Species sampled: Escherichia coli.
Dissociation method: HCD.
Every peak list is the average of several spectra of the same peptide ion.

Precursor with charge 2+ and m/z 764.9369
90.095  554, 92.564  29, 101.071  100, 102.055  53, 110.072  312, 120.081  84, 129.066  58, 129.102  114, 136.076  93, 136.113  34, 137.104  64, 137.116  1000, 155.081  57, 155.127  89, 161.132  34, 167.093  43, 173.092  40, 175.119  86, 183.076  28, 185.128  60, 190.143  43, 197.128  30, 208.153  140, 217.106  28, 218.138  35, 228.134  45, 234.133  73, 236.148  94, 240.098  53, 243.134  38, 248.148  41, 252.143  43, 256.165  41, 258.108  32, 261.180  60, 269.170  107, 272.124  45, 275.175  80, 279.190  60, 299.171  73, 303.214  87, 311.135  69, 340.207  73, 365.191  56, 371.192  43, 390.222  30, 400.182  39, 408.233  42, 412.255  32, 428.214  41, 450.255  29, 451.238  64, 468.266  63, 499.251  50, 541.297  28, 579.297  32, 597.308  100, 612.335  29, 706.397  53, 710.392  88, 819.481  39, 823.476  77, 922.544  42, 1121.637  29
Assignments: y_1 = 155.127, y_2 = 269.170, y_3 = 340.207, y_4 = 468.266, y_5 = 597.308, y_6 = 710.392, y_7 = 823.476, y_8 = 922.544, y_10 = 1121.637, b_2 = 208.153, b_3 = 279.190, b_4 = 408.233, b_7 = 706.397, b_8 = 819.481, y_1-H2O = 137.116, y_2-NH3 = 252.143, y_4-H2O = 450.255, y_4-NH3 = 451.238, y_5-H2O = 579.297, b_2-H2O = 190.143, b_3-H2O = 261.180, b_4-H2O = 390.222, internal AEA = 272.124, internal AQV = 299.171, internal IEQ = 371.192, internal AEAQ = 400.182, internal AQVI = 412.255, internal EAQV = 428.214, Q immonium = 101.071, E immonium = 102.055
Possible sequences:
1. AK[+8.0142]AEAQVIIEQANK[+8.0142] [near certain]
Modifications: a heavy SILAC label on K2 and a heavy SILAC label on K14
Formula: C53[13C]12H113N15[15N]4O22
Theoretical neutral mass: 1527.8592 Da
Matched intensity: 51%
Backbone bonds with an ion: 11 of 13
Taxon: Escherichia coli
Residues the ladder does not order: A1-K2, A5-Q6